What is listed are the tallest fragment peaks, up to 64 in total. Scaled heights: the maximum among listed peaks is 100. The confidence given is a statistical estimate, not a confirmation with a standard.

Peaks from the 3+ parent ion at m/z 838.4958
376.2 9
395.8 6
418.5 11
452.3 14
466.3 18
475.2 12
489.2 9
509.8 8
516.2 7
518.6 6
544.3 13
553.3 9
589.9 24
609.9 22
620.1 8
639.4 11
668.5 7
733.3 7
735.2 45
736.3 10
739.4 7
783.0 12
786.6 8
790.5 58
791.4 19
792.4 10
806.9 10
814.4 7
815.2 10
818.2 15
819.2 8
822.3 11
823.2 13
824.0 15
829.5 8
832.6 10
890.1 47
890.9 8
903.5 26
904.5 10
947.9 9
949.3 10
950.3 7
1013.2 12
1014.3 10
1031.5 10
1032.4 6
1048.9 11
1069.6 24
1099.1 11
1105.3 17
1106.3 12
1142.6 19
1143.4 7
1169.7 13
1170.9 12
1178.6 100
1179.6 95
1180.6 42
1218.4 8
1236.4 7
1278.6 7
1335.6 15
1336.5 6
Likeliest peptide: [TMT6plex]-STAMDTLSSLVFQLGK[TMT6plex]K[TMT6plex], probability 99%
Molecular formula: C104[13C]12H196N23[15N]3O32S
Theoretical neutral mass: 2512.4543 Da
Mass error: +4.5 ppm
Matched intensity: 61%
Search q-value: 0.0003
From protein: Serine/threonine-protein kinase mTOR (MTOR, P42345)
Location: 1171-1187
Species: Homo sapiens
Order taken from the database: T6-L7, S9-L10, G15-K16
Peak labels: 376.2 y1 | 395.8 y3^2+ | 452.3 y4^2+ | 489.2 b3 | 509.8 b8-H2O^2+ | 518.6 b8^2+ | 553.3 b9-H2O^2+ | 589.9 y6^2+ | 609.9 b10-H2O^2+ | 620.1 b4 | 639.4 y7^2+ | 668.5 b11^2+ | 735.2 b5 | 736.3 b5 iso1 | 739.4 y9^2+ | 783.0 y10^2+ | 790.5 y3 | 791.4 y3 iso1 | 818.2 b6-H2O | 819.2 b6-H2O iso1 | 832.6 p-H2O^3+ | 890.1 y12^2+ | 903.5 y4 | 904.5 y4 iso1 | 947.9 y13^2+ | 949.3 b7 | 950.3 b7 iso1 | 1013.2 y14^2+ | 1031.5 y5 | 1032.4 y5 iso1 | 1048.9 y15^2+ | 1069.6 b16^2+ | 1099.1 y16^2+ | 1178.6 y6 | 1218.4 b10-H2O | 1236.4 b10 | 1335.6 b11 | 1336.5 b11 iso1

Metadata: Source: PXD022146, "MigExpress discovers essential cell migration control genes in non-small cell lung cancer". Sample: Homo sapiens. Proteomes of 54 non-small cell lung cancer cell lines, classed by measured migration speed, were profiled to find genes whose expression differs between fast- and slow-migrating cells. Cell lines were multiplexed with TMT10plex together with a pooled reference, and each plex was fractionated before LC-MS. The sample: material: cultured cells (cell lysate); medium: RPMI with 10% FBS. The digesting enzyme was trypsin. The peptide ions were fragmented by CID; the mass spectrometer was Orbitrap Fusion Lumos. Fragment tolerance: 0.5 m/z.